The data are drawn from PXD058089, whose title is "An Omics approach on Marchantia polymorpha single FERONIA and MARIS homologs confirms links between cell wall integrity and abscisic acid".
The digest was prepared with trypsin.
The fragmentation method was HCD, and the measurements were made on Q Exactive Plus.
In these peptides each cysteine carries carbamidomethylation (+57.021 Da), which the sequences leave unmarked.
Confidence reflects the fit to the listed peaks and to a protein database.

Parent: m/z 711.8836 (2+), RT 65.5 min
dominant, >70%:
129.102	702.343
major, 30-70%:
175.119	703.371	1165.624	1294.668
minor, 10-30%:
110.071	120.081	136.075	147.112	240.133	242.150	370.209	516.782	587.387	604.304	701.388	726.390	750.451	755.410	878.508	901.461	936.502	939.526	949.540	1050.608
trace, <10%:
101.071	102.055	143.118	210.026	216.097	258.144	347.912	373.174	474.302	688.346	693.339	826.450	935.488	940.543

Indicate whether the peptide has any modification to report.
No modification to report.

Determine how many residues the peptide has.
Residues: 12.

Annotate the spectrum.
101.07 [imm. Q], 102.06 [imm. E], 136.08 [imm. Y], 175.12 [y1], 240.13 [b2-H2O], 258.14 [b2], 373.17 [b3], 474.30 [y4], 587.39 [y5], 703.37 [precursor-NH3(2+)], 750.45 [y6], 878.51 [y7], 949.54 [y8], 1050.61 [y9], 1165.62 [y10], 1294.67 [y11]

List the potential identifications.
KEDTAQYLSLVR - confident, 99%

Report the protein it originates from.
ER membrane protein complex subunit 2 (AXG93_3218s1240, A0A176WIM9), residues 22 to 33 (not unique: other genes encoding it, 1).

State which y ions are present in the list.
y1, y4, y5, y6, y7, y8, y9, y10 and y11.